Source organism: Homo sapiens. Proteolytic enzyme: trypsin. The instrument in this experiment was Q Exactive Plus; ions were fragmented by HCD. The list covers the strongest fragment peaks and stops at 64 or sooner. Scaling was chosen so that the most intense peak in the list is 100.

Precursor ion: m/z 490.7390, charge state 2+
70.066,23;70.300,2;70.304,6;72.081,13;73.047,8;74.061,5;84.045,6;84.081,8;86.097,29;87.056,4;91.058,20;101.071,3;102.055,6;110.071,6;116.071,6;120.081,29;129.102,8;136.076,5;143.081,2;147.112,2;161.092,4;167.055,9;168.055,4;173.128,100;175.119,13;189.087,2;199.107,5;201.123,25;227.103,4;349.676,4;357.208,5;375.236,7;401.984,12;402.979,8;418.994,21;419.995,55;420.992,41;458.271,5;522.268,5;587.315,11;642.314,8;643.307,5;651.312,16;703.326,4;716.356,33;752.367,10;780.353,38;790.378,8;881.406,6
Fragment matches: 175.12 (y1); 375.24 (y3); 522.27 (y4); 651.31 (y5); 780.35 (y6); 201.12 (b2); 458.27 (y4-CH4SO); 587.32 (y5-CH4SO); 716.36 (y6-CH4SO); 173.13 (a2); 84.05 (immonium E-H2O); 86.10 (immonium L/I); 102.06 (immonium E)
Hits:
1) SLEEM(+15.99)SLR, 99%
Elemental formula: C39H69N11O16S
Monoisotopic mass: 979.4644 Da
Share of listed intensity explained: 44%
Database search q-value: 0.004
Precursor neutral mass: 979.463 Da